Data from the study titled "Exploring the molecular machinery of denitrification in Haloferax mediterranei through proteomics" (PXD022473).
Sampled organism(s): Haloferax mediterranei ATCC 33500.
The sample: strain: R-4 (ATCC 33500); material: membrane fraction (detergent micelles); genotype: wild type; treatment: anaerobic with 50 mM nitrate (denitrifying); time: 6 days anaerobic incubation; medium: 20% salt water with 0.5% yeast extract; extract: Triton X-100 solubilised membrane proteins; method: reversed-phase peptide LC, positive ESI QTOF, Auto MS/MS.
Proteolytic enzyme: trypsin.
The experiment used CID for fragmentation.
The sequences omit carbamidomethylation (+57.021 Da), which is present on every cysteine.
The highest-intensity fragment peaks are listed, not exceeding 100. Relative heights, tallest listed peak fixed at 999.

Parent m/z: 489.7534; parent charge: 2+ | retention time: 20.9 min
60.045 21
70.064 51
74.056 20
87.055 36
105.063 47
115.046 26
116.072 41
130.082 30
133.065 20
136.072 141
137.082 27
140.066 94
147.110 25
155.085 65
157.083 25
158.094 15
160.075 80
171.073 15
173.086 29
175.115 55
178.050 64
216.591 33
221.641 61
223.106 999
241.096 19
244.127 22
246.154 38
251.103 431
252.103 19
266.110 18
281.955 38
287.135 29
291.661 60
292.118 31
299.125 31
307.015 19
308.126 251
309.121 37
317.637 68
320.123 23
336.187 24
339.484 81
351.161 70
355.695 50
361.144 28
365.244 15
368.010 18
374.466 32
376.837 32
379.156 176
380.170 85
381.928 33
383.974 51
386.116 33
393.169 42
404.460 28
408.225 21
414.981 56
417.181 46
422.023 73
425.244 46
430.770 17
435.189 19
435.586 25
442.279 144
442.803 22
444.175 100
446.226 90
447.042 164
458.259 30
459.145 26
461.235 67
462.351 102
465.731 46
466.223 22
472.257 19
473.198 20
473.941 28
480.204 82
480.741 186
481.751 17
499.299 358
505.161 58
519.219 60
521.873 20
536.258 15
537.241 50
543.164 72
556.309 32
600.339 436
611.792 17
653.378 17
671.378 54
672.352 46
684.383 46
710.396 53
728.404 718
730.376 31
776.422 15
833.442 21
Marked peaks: 60.045 [a1] | 70.064 [immonium P] | 158.094 [y1-NH3] | 223.106 [a2] | 246.154 [y2] | 251.103 [b2] | 287.135 [int. GATG] | 308.126 [b3] | 355.695 [y8-H2O++] | 361.144 [b4-H2O] | 379.156 [b4] | 425.244 [y4-NH3] | 442.279 [y4] | 480.204 [b5] | 480.741 [precursor-H2O++] | 499.299 [y5] | 519.219 [b6-H2O] | 537.241 [b6] | 600.339 [y6] | 653.378 [y7-H2O] | 671.378 [y7] | 710.396 [y8-H2O] | 728.404 [y8]
Candidate: SYGATGPVAR
Posterior probability: 0.99
Modified residues: none; Chemical formula: C42H67N13O14; Mass error: -0.8 ppm; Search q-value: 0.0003; Protein: NADH dehydrogenase, subunit CD (Ubiquinone) (nuoCD, I3R386); Residues: 398-407; Organism: Haloferax mediterranei; Order not shown by the fragments: S1-Y2, P7-V8, A9-R10